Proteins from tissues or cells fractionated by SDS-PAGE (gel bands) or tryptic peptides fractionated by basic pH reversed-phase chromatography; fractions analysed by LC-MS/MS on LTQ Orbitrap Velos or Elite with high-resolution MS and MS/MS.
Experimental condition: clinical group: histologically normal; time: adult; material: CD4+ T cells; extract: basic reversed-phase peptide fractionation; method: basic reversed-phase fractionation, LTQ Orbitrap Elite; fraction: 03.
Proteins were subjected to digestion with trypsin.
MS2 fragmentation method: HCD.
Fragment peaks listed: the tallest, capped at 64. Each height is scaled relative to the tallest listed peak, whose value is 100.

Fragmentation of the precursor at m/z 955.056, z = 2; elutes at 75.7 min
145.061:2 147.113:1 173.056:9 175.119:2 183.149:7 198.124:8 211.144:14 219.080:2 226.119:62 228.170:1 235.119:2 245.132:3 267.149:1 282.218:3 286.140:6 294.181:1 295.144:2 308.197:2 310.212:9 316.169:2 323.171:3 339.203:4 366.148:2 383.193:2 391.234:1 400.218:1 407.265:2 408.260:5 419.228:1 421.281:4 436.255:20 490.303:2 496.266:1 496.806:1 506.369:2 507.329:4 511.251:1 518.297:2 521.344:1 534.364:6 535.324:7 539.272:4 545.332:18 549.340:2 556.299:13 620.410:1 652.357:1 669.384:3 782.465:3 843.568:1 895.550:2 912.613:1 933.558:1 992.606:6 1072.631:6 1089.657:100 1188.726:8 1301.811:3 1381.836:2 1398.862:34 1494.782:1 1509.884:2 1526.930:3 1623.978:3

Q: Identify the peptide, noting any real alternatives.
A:
1) [Carbamyl]-ELPQPLVPPLLLPHFR (prob. 99%)

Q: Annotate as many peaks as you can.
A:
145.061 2 a1
147.113 1 n/a
173.056 9 b1
175.119 2 y1
183.149 7 int(LP-CO)
198.124 8 int(PQ-CO)
211.144 14 int(LP)
219.080 2 n/a
226.119 62 int(PQ)
228.170 1 n/a
235.119 2 int(PH)
245.132 3 n/a
267.149 1 n/a
282.218 3 n/a
286.140 6 b2
294.181 1 int(VPP)
295.144 2 n/a
308.197 2 int(PPL)
310.212 9 int(PLV)
316.169 2 n/a
323.171 3 int(PQP)
339.203 4 int(LPQ)
366.148 2 n/a
383.193 2 b3
391.234 1 n/a
400.218 1 n/a
407.265 2 int(PLVP)
408.260 5 n/a
419.228 1 n/a
421.281 4 int(PPLL)
436.255 20 int(LPQP)
490.303 2 n/a
496.266 1 n/a
496.806 1 y8²⁺
506.369 2 n/a
507.329 4 n/a
511.251 1 b4
518.297 2 n/a
521.344 1 n/a
534.364 6 int(PPLLL)
535.324 7 int(PQPLV)
539.272 4 y4-NH3
545.332 18 y9²⁺
549.340 2 n/a
556.299 13 y4
620.410 1 n/a
652.357 1 y5-NH3
669.384 3 y5
782.465 3 y6
843.568 1 n/a
895.550 2 y7
912.613 1 n/a
933.558 1 n/a
992.606 6 y8
1072.631 6 y9-NH3
1089.657 100 y9
1188.726 8 y10
1301.811 3 y11
1381.836 2 y12-NH3
1398.862 34 y12
1494.782 1 n/a
1509.884 2 y13-NH3
1526.930 3 y13
1623.978 3 y14